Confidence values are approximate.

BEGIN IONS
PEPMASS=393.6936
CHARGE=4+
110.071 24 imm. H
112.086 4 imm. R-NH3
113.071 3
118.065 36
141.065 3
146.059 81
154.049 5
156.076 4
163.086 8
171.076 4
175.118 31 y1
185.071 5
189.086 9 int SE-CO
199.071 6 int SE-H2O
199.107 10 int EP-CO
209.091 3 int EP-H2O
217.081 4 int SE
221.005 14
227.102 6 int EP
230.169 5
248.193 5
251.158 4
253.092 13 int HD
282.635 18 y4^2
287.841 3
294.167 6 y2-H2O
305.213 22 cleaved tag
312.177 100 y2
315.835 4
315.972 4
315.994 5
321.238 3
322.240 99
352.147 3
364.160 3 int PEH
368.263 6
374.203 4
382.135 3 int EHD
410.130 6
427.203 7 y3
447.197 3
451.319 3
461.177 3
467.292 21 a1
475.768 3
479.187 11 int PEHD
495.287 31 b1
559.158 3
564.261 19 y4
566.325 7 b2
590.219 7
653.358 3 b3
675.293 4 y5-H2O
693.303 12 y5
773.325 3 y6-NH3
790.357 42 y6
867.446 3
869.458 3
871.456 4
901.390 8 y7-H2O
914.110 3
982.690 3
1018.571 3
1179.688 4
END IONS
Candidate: [TMTpro]-W[Trp->Kynurenin]ASEPEHDHR, 0.90
Mods: a TMTpro tag on the N-terminus and oxidation to kynurenine on W1 | Chemical formula: C61[13C]7H99N19[15N]2O22 | Theoretical neutral mass: 1570.7449 Da | Intensity explained: 55% | Protein match: Cytochrome c1, heme protein, mitochondrial (Cyc1, Q9D0M3) | Species: Mus musculus

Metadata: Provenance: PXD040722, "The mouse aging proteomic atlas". In terms of species, the sample is from Mus musculus. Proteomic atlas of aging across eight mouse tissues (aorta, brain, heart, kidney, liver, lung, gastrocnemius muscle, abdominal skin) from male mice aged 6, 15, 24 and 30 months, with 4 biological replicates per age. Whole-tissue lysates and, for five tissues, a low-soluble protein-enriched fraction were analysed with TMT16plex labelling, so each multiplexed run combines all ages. The sample: strain: C57BL/6J; genotype: wild type; mixed in run: ages 6, 15, 24 and 30 months. Proteolysis: trypsin. The instrument was Orbitrap Fusion Lumos.